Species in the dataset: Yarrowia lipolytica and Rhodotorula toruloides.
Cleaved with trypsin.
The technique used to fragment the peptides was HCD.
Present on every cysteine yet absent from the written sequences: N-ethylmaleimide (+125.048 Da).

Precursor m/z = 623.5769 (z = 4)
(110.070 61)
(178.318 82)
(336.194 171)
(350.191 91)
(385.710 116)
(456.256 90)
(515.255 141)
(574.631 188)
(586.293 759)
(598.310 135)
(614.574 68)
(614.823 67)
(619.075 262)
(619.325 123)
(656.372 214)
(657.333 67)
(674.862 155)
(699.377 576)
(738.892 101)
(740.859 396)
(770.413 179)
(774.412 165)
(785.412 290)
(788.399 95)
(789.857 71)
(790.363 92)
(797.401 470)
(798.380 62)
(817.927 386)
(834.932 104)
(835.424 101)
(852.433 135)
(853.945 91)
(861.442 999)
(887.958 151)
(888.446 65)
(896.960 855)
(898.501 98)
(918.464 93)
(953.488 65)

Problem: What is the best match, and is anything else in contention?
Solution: SRVGDALASSAQHAELLESIHTAK, probability 0.99

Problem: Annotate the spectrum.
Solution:
Imm-H: 110.070
b7²⁺: 350.191
b8²⁺: 385.710
y4: 456.256
b5: 515.255
y16³⁺: 574.631
b6: 586.293
y17³⁺: 598.310
prec-H2O⁴⁺: 619.075
prec-NH3⁴⁺: 619.325
y6: 656.372
y12²⁺: 674.862
b7: 699.377
y13²⁺: 738.892
b15²⁺: 740.859
b8: 770.413
y14²⁺: 774.412
y7: 785.412
b16-H2O²⁺: 788.399
b16²⁺: 797.401
y15²⁺: 817.927
y16-H2O²⁺: 852.433
b17²⁺: 853.945
y16²⁺: 861.442
y17-H2O²⁺: 887.958
y17-NH3²⁺: 888.446
y17²⁺: 896.960
y8: 898.501
b18²⁺: 918.464

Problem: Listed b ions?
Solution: b5, b6, b7, b8, b15, b16, b17 and b18.

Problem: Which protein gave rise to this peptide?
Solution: Nucleoprotein TPR (Rt10032_c13g5127, A0A511KL61, Rhodotorula toruloides), residues 1235 to 1258 (shared; other genes: 2).

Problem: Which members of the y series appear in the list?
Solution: y4, y6, y7, y8, y12, y13, y14, y15, y16 and y17.